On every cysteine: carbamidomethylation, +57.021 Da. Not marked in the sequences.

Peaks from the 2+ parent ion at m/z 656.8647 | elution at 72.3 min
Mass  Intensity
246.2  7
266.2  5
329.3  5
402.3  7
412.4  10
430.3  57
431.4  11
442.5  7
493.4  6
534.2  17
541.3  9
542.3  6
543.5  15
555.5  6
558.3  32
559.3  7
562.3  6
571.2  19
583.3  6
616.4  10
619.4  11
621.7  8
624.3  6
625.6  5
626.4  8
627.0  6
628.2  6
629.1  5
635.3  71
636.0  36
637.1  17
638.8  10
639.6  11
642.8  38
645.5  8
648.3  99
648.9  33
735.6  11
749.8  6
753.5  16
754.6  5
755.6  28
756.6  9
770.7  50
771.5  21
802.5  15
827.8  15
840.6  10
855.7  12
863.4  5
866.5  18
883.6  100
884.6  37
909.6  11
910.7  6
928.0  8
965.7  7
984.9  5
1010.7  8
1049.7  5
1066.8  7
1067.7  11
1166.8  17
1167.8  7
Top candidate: (carb)-ERGGDIVLPSVK, high, 85%
Formula: C56H97N17O19
Monoisotopic mass: 1311.7147 Da
Error: +0.1 ppm
Explained intensity: 50%
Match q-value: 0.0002
Species: Bacillus subtilis
Neutral mass: 1311.715 Da
Peaks accounted for: y2 (246.2); y4 (430.3); y5 (543.5); y7 (755.6); y11++ (571.2); b2 (329.3); b5 (558.3); b8 (883.6); b10 (1067.7); b11 (1166.8); y4-H2O (412.4); y9-H2O (909.6); b5-NH3 (541.3); b7-NH3 (753.5); b8-NH3 (866.5); b10-H2O (1049.7); parent-H2O++ (648.3); y4 M+1 (431.4); b5 M+1 (559.3); b7-NH3 M+1 (754.6); y7 M+1 (756.6); b8 M+1 (884.6); y9-H2O M+1 (910.7); b11 M+1 (1167.8)

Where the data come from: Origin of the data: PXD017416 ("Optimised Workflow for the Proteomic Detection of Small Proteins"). In terms of species, the sample is from Bacillus subtilis subsp. subtilis str. 168. Experimental condition: strain: 168 trp+; material: cells; extract: Lys-C digest; method: LTQ Orbitrap Elite, CID. MS2 fragmentation method: CID. Low-resolution MS/MS; allow 0.5 m/z on fragment masses.